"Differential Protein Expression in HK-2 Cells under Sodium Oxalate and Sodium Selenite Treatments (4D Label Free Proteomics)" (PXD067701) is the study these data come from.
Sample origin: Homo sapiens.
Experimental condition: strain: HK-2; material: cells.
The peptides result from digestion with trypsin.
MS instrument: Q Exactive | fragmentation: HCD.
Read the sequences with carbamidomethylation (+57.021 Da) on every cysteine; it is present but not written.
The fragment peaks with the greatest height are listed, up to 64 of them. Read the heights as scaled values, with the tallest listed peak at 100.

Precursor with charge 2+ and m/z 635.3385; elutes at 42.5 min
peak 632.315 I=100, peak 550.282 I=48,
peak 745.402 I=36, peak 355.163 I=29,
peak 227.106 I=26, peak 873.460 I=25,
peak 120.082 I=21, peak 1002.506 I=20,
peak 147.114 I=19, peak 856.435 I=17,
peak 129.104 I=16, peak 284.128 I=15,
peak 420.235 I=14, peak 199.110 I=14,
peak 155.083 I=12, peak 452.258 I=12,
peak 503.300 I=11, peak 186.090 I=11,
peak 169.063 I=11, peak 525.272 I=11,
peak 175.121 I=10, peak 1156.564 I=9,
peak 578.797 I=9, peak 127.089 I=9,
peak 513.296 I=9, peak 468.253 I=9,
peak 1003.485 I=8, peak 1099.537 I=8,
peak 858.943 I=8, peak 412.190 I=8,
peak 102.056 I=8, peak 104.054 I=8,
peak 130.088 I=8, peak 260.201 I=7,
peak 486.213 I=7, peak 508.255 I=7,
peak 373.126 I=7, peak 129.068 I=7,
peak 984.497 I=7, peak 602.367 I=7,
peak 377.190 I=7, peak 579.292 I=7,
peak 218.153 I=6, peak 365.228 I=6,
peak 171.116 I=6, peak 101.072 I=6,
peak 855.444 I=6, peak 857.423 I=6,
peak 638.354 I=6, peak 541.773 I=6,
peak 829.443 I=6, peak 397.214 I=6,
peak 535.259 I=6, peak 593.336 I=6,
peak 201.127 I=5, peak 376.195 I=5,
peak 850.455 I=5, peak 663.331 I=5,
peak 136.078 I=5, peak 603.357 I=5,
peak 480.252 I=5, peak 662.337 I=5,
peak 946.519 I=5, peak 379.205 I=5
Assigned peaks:
- y1, 147.114
- y2, 260.201
- y3, 420.235
- y4, 535.259
- y5, 632.315
- y6, 745.402
- y7, 873.460
- y8, 1002.506
- y9, 1099.537
- y9 2+, 550.282
- y10, 1156.564
- y10 2+, 578.797
- b2, 171.116
- b4, 397.214
- b5, 525.272
- b6, 638.354
- b8, 850.455
- y1-H2O, 129.104
- y1-NH3, 130.088
- y7-H2O, 855.444
- y7-NH3, 856.435
- y8-H2O, 984.497
- y9-NH3 2+, 541.773
- b4-H2O, 379.205
- b5-NH3, 508.255
- int. GP-CO, 127.089
- int. GP, 155.083
- int. PE-CO, 199.110
- int. PE, 227.106
- int. GPE, 284.128
- int. PEQ, 355.163
- int. GPEQ, 412.190
- int. PEQL, 468.253
- imm(Q), 101.072
- imm(E), 102.056
What it could be:
1) LGPEQLPDCLK | near certain
Mods: only the fixed ones | Chemical formula: C55H92N14O18S | Cleavages seen: 10 of 10 | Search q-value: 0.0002 | Protein match: Malate dehydrogenase, mitochondrial (MDH2, P40926) | Protein positions: 81-91 | Measured neutral mass: 1268.662 Da | Specificity: one end was not made by the enzyme